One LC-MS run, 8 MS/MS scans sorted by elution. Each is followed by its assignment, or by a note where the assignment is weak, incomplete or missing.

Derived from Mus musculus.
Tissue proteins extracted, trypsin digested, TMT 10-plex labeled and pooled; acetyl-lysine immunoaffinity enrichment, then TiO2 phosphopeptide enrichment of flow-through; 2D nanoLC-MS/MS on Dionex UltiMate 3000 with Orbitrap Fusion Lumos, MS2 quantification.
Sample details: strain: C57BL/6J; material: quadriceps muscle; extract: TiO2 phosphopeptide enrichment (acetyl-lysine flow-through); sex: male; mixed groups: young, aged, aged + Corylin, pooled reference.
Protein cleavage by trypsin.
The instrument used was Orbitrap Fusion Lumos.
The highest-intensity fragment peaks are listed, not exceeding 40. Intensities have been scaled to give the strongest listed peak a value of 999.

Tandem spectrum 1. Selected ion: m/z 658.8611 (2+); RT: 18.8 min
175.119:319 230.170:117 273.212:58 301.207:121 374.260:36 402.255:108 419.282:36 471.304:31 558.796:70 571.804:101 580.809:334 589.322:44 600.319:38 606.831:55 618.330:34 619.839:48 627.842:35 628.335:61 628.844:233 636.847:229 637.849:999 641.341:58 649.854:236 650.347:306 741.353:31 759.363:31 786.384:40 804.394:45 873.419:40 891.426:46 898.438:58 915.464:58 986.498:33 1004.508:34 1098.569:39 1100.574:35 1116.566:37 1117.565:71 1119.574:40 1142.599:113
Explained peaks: no ion series assigned
Hits: no reliable match

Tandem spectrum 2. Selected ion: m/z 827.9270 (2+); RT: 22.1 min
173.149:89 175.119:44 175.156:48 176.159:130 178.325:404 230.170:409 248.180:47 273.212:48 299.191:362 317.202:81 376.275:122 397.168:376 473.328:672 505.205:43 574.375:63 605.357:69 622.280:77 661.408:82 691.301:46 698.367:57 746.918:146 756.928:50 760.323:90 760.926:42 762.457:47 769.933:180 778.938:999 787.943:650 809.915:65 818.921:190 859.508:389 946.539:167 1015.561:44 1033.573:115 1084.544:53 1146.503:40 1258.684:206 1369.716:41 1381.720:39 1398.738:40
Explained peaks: 376.275 (y1 +K[TMT6plex]) | 473.328 (y2 +P) | 574.375 (y3 +T) | 661.408 (y4 +S) | 762.457 (y5 +T) | 859.508 (y6 +P) | 946.539 (y7 +S) | 1033.573 (y8 +S) | 1258.684 (y10 +PQ) | 397.168 (b1 +[TMT6plex]-S[Phospho]) | 622.280 (b3 +PQ) | 1015.561 (y8-18) | 691.301 (b4-18) | 698.367 (b5-98) | 1084.544 (b9-98) | 778.938 (precursor-98^2) | 818.921 (precursor-18^2) | 230.170 (intact tag)
Hits:
  [TMT6plex]-S[Phospho]PQSSPTSTPK[TMT6plex] (near certain)
Calculated monoisotopic mass: 1653.8381 Da | Peptide ends: one end was not made by the enzyme

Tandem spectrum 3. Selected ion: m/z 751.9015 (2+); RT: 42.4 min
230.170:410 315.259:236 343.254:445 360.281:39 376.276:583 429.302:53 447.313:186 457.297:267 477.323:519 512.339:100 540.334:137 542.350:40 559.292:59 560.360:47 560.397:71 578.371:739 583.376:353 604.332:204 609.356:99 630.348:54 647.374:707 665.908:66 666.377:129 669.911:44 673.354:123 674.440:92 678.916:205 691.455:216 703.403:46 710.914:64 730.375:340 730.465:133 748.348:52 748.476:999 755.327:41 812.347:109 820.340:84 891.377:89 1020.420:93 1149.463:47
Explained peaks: 376.276 (y1 +K[TMT6plex]) | 477.323 (y2 +T) | 578.371 (y3 +T) | 691.455 (y4 +L) | 748.476 (y5 +G) | 343.254 (b1 +[TMT6plex]-I) | 457.297 (b2 +N) | 604.332 (b3 +M[Oxidation]) | 755.327 (b4 +C[Trioxidation]) | 812.347 (b5 +G) | 560.360 (y3-18) | 730.465 (y5-18) | 540.334 (b3-64) | 748.348 (b5-64) | 315.259 (a1) | 429.302 (a2) | 230.170 (intact tag)
Hits:
  [TMT6plex]-INM[Oxidation]C[Trioxidation]GLTTK[TMT6plex] (very likely)
Calculated monoisotopic mass: 1501.7886 Da

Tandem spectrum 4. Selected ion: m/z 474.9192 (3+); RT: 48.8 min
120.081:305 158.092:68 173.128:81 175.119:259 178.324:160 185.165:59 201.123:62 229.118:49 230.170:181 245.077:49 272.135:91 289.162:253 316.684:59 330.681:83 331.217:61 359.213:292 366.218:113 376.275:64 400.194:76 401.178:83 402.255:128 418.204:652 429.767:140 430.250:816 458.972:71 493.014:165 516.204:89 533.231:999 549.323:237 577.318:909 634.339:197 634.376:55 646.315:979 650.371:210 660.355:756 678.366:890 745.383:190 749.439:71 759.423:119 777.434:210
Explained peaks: 175.119 (y1 +R) | 289.162 (y2 +N) | 418.204 (y3 +Q[Deamidated]) | 533.231 (y4 +D) | 646.315 (y5 +I) | 745.383 (y6 +V) | 359.213 (b1 +[TMT6plex]-E) | 430.250 (b2 +A) | 577.318 (b3 +F) | 678.366 (b4 +T) | 777.434 (b5 +V) | 158.092 (y1-17) | 272.135 (y2-17) | 400.194 (y3-18) | 401.178 (y3-17) | 516.204 (y4-17) | 660.355 (b4-18) | 759.423 (b5-18) | 331.217 (a1) | 402.255 (a2) | 549.323 (a3) | 650.371 (a4) | 749.439 (a5) | 173.128 (int. TV-28) | 201.123 (int. TV) | 229.118 (int. ID) | 245.077 (int. DQ[Deamidated]) | 120.081 (immonium F) | 230.170 (intact tag)
Hits:
  [TMT6plex]-EAFTVIDQ[Deamidated]NR (very likely)
Calculated monoisotopic mass: 1421.7353 Da

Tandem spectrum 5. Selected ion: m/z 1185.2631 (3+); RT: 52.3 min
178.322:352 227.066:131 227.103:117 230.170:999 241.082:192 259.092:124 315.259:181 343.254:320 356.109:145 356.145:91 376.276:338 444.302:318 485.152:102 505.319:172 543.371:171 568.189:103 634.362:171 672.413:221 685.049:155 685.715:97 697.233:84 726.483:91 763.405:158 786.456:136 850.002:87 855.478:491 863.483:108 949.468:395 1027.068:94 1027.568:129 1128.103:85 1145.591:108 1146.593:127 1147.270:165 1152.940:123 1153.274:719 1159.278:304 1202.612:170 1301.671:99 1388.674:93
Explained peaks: 376.276 (y1 +K[TMT6plex]) | 505.319 (y2 +E) | 634.362 (y3 +E) | 763.405 (y4 +E) | 949.468 (y6 +GE) | 1145.591 (y8 +PV) | 1202.612 (y9 +G) | 343.254 (b1 +[TMT6plex]-L) | 444.302 (b2 +T) | 543.371 (b3 +V) | 672.413 (b4 +E) | 786.456 (b5 +N) | 855.478 (b6-98) | 315.259 (a1) | 241.082 (int. EE-18) | 259.092 (int. EE) | 230.170 (intact tag) | 1146.593 (y8+i)
Hits:
  [TMT6plex]-LTVENS[Phospho]PK[TMT6plex]QETGITEGQGPVGEEEEK[TMT6plex] with an M+1 precursor (likely)
  [TMT6plex]-LTVENSPK[TMT6plex]QET[Phospho]GITEGQ[Deamidated]GPVGEEEEK[TMT6plex] (long shot)

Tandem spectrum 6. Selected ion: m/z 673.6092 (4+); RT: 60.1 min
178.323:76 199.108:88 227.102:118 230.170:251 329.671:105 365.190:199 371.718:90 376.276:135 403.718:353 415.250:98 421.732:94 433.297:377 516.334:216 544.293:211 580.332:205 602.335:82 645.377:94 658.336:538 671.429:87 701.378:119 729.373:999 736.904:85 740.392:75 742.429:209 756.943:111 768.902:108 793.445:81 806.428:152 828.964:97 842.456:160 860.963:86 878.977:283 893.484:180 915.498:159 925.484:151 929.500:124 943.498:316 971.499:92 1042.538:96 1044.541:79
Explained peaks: 376.276 (y1 +K[TMT6plex]) | 433.297 (y2 +G) | 580.332 (y3 +M[Oxidation]) | 806.428 (y5 +PE) | 403.718 (y5^2) | 768.902 (y9^2) | 860.963 (y11^2 +AL) | 925.484 (y12^2 +E) | 415.250 (b2 +[TMT6plex]-NA) | 544.293 (b3 +E) | 658.336 (b4 +N) | 729.373 (b5 +A) | 842.456 (b6 +I) | 971.499 (b7 +E) | 1042.538 (b8 +A) | 756.943 (b10^2 +LK[TMT6plex]) | 878.977 (b12^2 +ED) | 943.498 (b13^2 +E) | 516.334 (y3-64) | 645.377 (y4-64) | 742.429 (y5-64) | 371.718 (y5-64^2) | 736.904 (y9-64^2) | 828.964 (y11-64^2) | 893.484 (y12-64^2) | 701.378 (a5) | 199.108 (int. EP-28) | 227.102 (int. EP) | 602.335 (int. K[TMT6plex]ED) | 671.429 (int. EALK[TMT6plex]) | 230.170 (intact tag)
Hits:
  [TMT6plex]-NAENAIEALK[TMT6plex]EDEPEM[Oxidation]GK[TMT6plex] (likely)

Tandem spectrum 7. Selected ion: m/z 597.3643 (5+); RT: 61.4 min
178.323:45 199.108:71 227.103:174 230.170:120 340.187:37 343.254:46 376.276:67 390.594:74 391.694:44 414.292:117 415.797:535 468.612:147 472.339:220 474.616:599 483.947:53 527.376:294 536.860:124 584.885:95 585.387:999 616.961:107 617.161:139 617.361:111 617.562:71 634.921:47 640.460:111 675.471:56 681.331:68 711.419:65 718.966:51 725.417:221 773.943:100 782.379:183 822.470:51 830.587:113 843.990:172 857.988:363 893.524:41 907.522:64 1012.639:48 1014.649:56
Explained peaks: 376.276 (y1 +K[TMT6plex]) | 830.587 (y3 +PK[TMT6plex]) | 415.797 (y3^2) | 472.339 (y4^2 +I) | 536.860 (y5^2 +E) | 585.387 (y6^2 +P) | 390.594 (y6^3) | 634.921 (y7^2 +V) | 718.966 (y9^2 +PA) | 343.254 (b1 +[TMT6plex]-I) | 414.292 (b2 +A) | 527.376 (b3 +I) | 640.460 (b4 +I) | 725.417 (b11^2) | 773.943 (b12^2 +P) | 822.470 (b13^2 +P) | 857.988 (b14^2 +A) | 907.522 (b15^2 +V) | 199.108 (int. PE-28) | 227.103 (int. PE) | 340.187 (int. PEI) | 230.170 (intact tag)
Hits:
  [TMT6plex]-IAIITQREES[Dehydrated]PPPAVPEIPK[TMT6plex]K[TMT6plex] (toss-up)
  [TMT6plex]-IAIIT[Dehydrated]QREESPPPAVPEIPK[TMT6plex]K[TMT6plex] (long shot)
  [TMT6plex]-IAIITQRE[Dehydrated]ESPPPAVPEIPK[TMT6plex]K[TMT6plex] (long shot)
  [TMT6plex]-IAIITQREE[Dehydrated]SPPPAVPEIPK[TMT6plex]K[TMT6plex] (long shot)
Localization is not certain.

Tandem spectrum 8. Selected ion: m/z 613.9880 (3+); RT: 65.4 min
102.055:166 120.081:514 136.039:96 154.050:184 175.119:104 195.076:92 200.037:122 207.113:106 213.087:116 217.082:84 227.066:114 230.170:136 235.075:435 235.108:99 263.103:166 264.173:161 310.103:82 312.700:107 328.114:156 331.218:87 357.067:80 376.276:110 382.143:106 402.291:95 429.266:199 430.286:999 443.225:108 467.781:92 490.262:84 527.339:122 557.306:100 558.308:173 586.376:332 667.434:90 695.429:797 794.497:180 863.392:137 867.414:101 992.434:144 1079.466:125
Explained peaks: 331.218 (b1 +[TMT6plex]-T) | 430.286 (b2 +V) | 527.339 (b3 +P) | 695.429 (b5 +PA) | 794.497 (b6 +V) | 443.225 (y5-18) | 402.291 (a2) | 667.434 (a5) | 120.081 (immonium F) | 230.170 (intact tag)
Hits:
  [TMT6plex]-TVPPAVT[Phospho]GVTFLSGGQ (toss-up)
  [TMT6plex]-TVPPAVTGVTFLS[Phospho]GGQ (long shot)
Localization is not certain.